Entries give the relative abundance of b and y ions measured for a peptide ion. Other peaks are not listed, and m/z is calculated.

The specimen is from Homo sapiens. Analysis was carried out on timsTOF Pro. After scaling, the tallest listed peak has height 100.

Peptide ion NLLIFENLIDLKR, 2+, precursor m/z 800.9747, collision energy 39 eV
- 228.134[19] "b2"
- 303.214[12] "y2"
- 341.218[100] "b3"
- 416.298[25] "y3"
- 454.302[47] "b4"
- 531.325[25] "y4"
- 601.371[13] "b5"
- 644.409[27] "y5"
- 730.413[7] "b6"
- 757.493[18] "y6"
- 844.456[6] "b7"
- 871.536[24] "y7"
- 957.540[7] "b8"
- 1000.579[29] "y8"
- 1070.625[3] "b9"
- 1147.647[46] "y9"
- 1185.651[1] "b10"
- 1260.731[25] "y10"
- 1298.735[2] "b11"
- 1373.815[10] "y11"

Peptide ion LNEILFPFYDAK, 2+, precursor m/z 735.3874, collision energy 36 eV
- 218.150[3] "y2"
- 228.134[18] "b2"
- 333.177[20] "y3"
- 357.177[77] "b3"
- 470.261[31] "b4"
- 496.240[18] "y4"
- 583.345[30] "b5"
- 643.309[15] "y5"
- 730.413[23] "b6"
- 740.361[100] "y6"
- 827.466[19] "b7"
- 887.430[35] "y7"
- 974.535[4] "b8"
- 1000.514[40] "y8"
- 1113.598[24] "y9"
- 1242.641[13] "y10"
- 1356.683[8] "y11"

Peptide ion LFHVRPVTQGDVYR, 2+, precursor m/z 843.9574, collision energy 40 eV
- 398.219[94] "b3"
- 437.251[100] "y3"
- 497.287[54] "b4"
- 653.388[40] "b5"
- 838.405[89] "y7"
- 849.509[30] "b7"
- 1034.526[27] "y9"
- 1250.664[76] "b11"

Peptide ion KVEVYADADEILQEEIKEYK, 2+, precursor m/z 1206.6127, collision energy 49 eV
- 310.176[97] "y2"
- 456.282[100] "b4"
- 567.314[85] "y4"
- 619.345[100] "b5"
- 690.382[74] "b6"
- 805.409[45] "b7"
- 991.473[58] "b9"
- 1066.542[97] "y8"
- 1179.626[17] "y9"
- 1233.600[97] "b11"
- 1292.710[32] "y10"
- 1607.816[52] "y13"

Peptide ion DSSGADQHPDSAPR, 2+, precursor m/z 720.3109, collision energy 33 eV
- 343.209[41] "y3"
- 418.157[72] "b5"
- 430.241[61] "y4"
- 533.184[74] "b6"
- 642.321[100] "y6"
- 661.242[18] "b7"
- 779.379[33] "y7"
- 798.301[20] "b8"
- 1022.465[62] "y9"
- 1168.450[74] "b12"

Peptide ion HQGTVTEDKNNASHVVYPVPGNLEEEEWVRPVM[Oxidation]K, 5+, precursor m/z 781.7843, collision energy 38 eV
- 266.125[39] "b2"
- 294.148[17] "y2"
- 323.146[14] "b3"
- 424.194[31] "b4"
- 434.693[13] "b8^2"
- 466.263[17] "y7^2"
- 490.269[31] "y4"
- 498.741[12] "b9^2"
- 523.262[35] "b5"
- 530.784[34] "y8^2"
- 555.762[18] "b10^2"
- 595.305[19] "y9^2"
- 612.784[19] "b11^2"
- 624.310[11] "b6"
- 646.370[30] "y5"
- 648.302[22] "b12^2"
- 659.827[20] "y10^2"
- 691.818[29] "b13^2"
- 724.348[13] "y11^2"
- 745.439[6] "y6"
- 753.353[21] "b7"
- 760.348[38] "b14^2"
- 780.890[22] "y12^2"
- 809.882[17] "b15^2"
- 837.911[9] "y13^2"
- 859.416[49] "b16^2"
- 866.422[20] "y14^2"
- 868.380[12] "b8"
- 914.949[100] "y15^2"
- 931.518[12] "y7"
- 940.948[73] "b17^2"
- 964.483[21] "y16^2"
- 989.474[13] "b18^2"
- 996.474[10] "b9"
- 1013.009[25] "y17^2"
- 1039.009[10] "b19^2"
- 1060.561[12] "y8"
- 1094.541[23] "y18^2"
- 1173.067[17] "b22^2"
- 1189.603[9] "y9"
- 1193.609[15] "y20^2"
- 1295.597[8] "b12"
- 1305.655[3] "y22^2"
- 1318.646[10] "y10"
- 1358.652[5] "b25^2"
- 1382.630[2] "b13"
- 1447.689[15] "y11"

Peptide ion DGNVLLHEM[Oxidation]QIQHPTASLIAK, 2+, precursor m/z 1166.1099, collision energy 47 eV
- 287.099[61] "b3"
- 331.234[36] "y3"
- 499.251[64] "b5"
- 531.350[71] "y5"
- 602.387[47] "y6"
- 612.335[54] "b6"
- 749.394[12] "b7"
- 800.488[100] "y8"
- 937.547[36] "y9"
- 1065.605[26] "y10"

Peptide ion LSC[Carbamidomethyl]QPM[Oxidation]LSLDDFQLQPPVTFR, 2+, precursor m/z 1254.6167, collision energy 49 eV
- 322.187[44] "y2"
- 361.154[46] "b3"
- 423.235[71] "y3"
- 489.213[34] "b4"
- 619.356[57] "y5"
- 716.409[100] "y6"
- 733.301[45] "b6"
- 844.468[49] "y7"
- 846.385[25] "b7"
- 933.417[63] "b8"
- 1046.501[27] "b9"
- 1085.610[63] "y9"
- 1276.555[26] "b11"
- 1347.706[13] "y11"
- 1462.733[12] "y12"
- 1662.849[11] "y14"

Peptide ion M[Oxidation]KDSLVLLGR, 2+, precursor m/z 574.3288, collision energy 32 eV
- 232.140[34] "y2"
- 276.138[26] "b2"
- 345.224[29] "y3"
- 391.165[16] "b3"
- 458.309[75] "y4"
- 478.197[27] "b4"
- 557.377[85] "y5"
- 591.281[22] "b5"
- 670.461[44] "y6"
- 690.349[19] "b6"
- 757.493[100] "y7"
- 803.433[8] "b7"
- 872.520[63] "y8"
- 916.517[10] "b8"
- 973.539[9] "b9"
- 1000.615[4] "y9"

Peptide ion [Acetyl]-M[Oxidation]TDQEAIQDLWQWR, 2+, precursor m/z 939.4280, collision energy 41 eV
- 361.198[89] "y2"
- 406.128[27] "b3"
- 489.257[67] "y3"
- 534.186[45] "b4"
- 663.229[57] "b5"
- 675.336[24] "y4"
- 734.266[100] "b6"
- 788.420[34] "y5"
- 847.350[42] "b7"
- 903.447[48] "y6"
- 975.409[21] "b8"
- 1031.506[34] "y7"
- 1090.436[15] "b9"
- 1144.590[42] "y8"
- 1203.520[23] "b10"
- 1215.627[20] "y9"
- 1344.670[23] "y10"
- 1472.728[11] "y11"

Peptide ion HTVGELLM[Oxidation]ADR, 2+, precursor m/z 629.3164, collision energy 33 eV
- 239.114[92] "b2"
- 290.146[52] "y2"
- 338.182[100] "b3"
- 361.183[80] "y3"
- 395.204[60] "b4"
- 508.218[77] "y4"
- 524.246[60] "b5"
- 621.302[48] "y5"
- 637.330[40] "b6"
- 734.387[68] "y6"
- 750.414[88] "b7"
- 863.429[32] "y7"
- 920.451[51] "y8"
- 968.487[22] "b9"
- 1019.519[98] "y9"
- 1083.514[10] "b10"
- 1120.567[25] "y10"

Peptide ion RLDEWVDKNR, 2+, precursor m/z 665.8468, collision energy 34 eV
- 385.219[42] "b3"
- 417.257[100] "y3"
- 514.262[16] "b4"
- 532.284[11] "y4"
- 631.352[37] "y5"
- 700.341[30] "b5"
- 799.410[14] "b6"
- 817.432[25] "y6"
- 914.437[14] "b7"
- 946.474[32] "y7"
- 1042.532[13] "b8"
- 1061.501[20] "y8"
- 1156.575[6] "b9"
- 1174.585[35] "y9"

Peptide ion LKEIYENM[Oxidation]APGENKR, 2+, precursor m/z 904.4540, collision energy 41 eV
- 242.186[100] "b2"
- 303.214[73] "y2"
- 371.229[73] "b3"
- 417.257[61] "y3"
- 484.313[68] "b4"
- 546.299[60] "y4"
- 603.321[33] "y5"
- 647.376[39] "b5"
- 700.374[87] "y6"
- 771.411[47] "y7"
- 776.419[87] "b6"
- 890.462[29] "b7"
- 918.446[26] "y8"
- 1032.489[55] "y9"
- 1037.497[40] "b8"
- 1108.534[15] "b9"
- 1161.532[43] "y10"
- 1262.609[44] "b11"
- 1324.595[46] "y11"
- 1437.679[67] "y12"

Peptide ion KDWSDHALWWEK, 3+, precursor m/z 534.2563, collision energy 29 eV
- 244.129[76] "b2"
- 276.155[66] "y2"
- 385.167[70] "b6^2"
- 420.685[53] "b7^2"
- 462.235[46] "y3"
- 477.227[87] "b8^2"
- 542.764[76] "y8^2"
- 570.267[11] "b9^2"
- 586.280[64] "y9^2"
- 632.267[100] "b5"
- 648.314[52] "y4"
- 663.307[76] "b10^2"
- 679.320[49] "y10^2"
- 727.828[58] "b11^2"
- 736.833[52] "y11^2"
- 761.398[79] "y5"
- 769.326[11] "b6"
- 832.435[68] "y6"
- 840.363[21] "b7"
- 953.448[24] "b8"
- 969.494[48] "y7"
- 1171.553[77] "y9"